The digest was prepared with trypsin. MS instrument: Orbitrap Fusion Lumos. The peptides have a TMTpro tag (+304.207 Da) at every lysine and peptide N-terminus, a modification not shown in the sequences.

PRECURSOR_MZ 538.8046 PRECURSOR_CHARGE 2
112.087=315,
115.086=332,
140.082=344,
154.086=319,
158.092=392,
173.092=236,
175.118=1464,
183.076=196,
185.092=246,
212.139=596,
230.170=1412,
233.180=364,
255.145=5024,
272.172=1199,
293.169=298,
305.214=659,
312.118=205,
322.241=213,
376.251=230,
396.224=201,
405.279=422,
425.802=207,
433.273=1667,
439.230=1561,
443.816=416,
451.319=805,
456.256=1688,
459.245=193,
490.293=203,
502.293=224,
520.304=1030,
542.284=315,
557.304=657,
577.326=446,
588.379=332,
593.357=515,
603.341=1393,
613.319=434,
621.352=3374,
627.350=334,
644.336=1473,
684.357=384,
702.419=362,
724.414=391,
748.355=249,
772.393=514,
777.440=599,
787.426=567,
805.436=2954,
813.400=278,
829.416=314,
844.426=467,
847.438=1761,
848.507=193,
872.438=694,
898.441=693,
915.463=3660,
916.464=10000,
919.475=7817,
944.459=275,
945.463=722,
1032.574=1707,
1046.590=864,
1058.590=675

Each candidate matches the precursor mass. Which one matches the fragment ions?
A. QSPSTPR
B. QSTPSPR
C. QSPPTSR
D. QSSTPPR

Which one? B, QSTPSPR. A count of matched b and y ions gives 7 for A, 9 for B, 5 for C and 7 for D.

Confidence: 98%
Assignments:
imm(R-NH3) 112.087
y1-NH3 158.092
y1 175.118
y2-NH3 255.145
y2 272.172
cleaved tag 305.214
a1 405.279
b1 433.273
y4-NH3 439.230
y4 456.256
b2-H2O 502.293
b2 520.304
y5 557.304
a3 593.357
b3-H2O 603.341
b3 621.352
y6 644.336
a5 777.440
b5-H2O 787.426
b5 805.436